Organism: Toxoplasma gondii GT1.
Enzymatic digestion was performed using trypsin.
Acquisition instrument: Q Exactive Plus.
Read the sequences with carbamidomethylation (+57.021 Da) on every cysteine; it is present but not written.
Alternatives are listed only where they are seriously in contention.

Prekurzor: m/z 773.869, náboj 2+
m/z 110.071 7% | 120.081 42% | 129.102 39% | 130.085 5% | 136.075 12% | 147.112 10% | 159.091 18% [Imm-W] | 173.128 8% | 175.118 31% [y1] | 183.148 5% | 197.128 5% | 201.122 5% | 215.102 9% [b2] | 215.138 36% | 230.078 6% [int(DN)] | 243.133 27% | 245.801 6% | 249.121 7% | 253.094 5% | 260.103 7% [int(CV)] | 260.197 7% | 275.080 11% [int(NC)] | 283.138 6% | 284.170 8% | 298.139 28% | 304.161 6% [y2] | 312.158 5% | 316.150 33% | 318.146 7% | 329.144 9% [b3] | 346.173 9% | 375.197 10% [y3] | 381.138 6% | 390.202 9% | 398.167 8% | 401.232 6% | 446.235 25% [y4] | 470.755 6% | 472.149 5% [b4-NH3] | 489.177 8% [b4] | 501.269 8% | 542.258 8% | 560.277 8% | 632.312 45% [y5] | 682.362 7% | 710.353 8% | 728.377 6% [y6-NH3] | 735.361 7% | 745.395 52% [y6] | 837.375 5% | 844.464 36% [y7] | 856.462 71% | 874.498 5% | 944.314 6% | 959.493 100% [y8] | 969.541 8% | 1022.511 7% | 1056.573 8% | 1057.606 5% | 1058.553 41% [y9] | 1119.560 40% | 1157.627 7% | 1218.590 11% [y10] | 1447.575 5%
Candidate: VDNCVDVLWAAER - very strong, 99%
Matched intensity: 43% | Bond coverage: 11 of 12
Apparently also in the isolation window: LSDLPSSLFSPEQK [z=2] - y1 147.112, b2 201.122, b3 316.150, y4 501.269, y6 735.361, y9 1022.511, y10 1119.560